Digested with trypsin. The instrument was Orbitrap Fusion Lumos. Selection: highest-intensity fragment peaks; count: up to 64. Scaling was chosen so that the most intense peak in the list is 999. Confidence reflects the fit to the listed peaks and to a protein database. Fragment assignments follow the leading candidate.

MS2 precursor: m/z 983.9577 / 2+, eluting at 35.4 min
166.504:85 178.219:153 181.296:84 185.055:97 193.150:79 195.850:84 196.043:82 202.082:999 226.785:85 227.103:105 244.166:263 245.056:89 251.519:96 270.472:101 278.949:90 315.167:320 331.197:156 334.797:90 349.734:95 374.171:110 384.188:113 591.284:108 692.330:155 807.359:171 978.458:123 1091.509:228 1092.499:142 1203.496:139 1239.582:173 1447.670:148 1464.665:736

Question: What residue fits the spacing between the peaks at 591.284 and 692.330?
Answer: It works out to 101.046, which fits threonine (T) (residue mass 101.048).

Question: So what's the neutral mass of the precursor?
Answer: The neutral mass is 1965.901 Da, from (m/z − 1.00728) × 2.

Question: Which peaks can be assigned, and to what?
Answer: 244.17 = y2 +PK | 331.20 = y3 +S | 591.28 = y5 +EM | 692.33 = y6 +T | 807.36 = y7 +D | 1091.51 = y10 +NAV | 1464.67 = y13 +PEF | 202.08 = b2 +SN | 315.17 = b3 +L | 185.06 = b2-NH3 | 384.19 = b4-H2O | 227.10 = PE internal | 374.17 = PEF internal

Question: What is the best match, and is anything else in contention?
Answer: {"SNLSTPEFNAVDTEMSPK": "very high, 99%"}

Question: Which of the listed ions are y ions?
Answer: y2, y3, y5, y6, y7, y10 and y13.

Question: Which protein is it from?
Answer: Peptidyl-dipeptidase Dcp (Fjoh_1608, A5FJI3), residues 86 to 103.

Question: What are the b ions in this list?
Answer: b2 and b3.